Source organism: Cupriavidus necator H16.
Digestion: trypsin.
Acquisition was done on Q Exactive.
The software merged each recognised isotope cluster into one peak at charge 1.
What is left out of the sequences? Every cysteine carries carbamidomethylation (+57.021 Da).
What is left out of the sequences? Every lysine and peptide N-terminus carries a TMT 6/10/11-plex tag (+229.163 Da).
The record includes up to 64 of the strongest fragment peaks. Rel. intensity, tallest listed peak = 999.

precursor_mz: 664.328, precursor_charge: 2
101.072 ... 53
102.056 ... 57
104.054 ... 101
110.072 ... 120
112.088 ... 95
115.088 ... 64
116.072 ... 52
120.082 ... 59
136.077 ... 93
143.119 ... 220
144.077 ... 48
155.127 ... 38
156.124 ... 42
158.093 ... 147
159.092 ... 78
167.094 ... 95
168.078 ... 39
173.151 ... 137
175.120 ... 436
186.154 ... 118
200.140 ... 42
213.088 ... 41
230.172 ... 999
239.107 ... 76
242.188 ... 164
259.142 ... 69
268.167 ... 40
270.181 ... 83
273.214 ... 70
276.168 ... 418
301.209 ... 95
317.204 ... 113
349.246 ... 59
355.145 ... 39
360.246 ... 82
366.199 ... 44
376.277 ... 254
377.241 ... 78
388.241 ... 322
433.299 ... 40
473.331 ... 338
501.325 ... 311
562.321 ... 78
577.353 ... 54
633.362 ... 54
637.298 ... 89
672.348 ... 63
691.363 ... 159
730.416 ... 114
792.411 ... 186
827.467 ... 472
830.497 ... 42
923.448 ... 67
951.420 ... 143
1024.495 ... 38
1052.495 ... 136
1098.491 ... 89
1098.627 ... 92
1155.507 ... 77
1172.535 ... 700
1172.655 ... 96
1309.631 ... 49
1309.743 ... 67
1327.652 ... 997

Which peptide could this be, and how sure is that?
FGGAETMETR (near certain)

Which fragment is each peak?
y1 at 175.120, y2 at 276.168, y5 at 637.298, y9 at 951.420, b1 at 377.241, b4 at 562.321, b5 at 691.363, b6 at 792.411, b7 at 923.448, b8 at 1052.495, y1-NH3 at 158.093, y2-NH3 at 259.142, a1 at 349.246, a8 at 1024.495, precursor at 1327.652, immonium E at 102.056, immonium M at 104.054, immonium R-NH3 at 112.088, immonium F at 120.082, intact tag at 230.172

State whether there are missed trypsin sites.
No, none.

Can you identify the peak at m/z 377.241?
m/z 377.241 = b1; the first residue (F), charge 1+.

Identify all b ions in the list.
b1, b4, b5, b6, b7 and b8.

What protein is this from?
2,3-epoxybenzoyl-CoA dihydrolase (boxC, Q0KBS6), residues 517 to 526.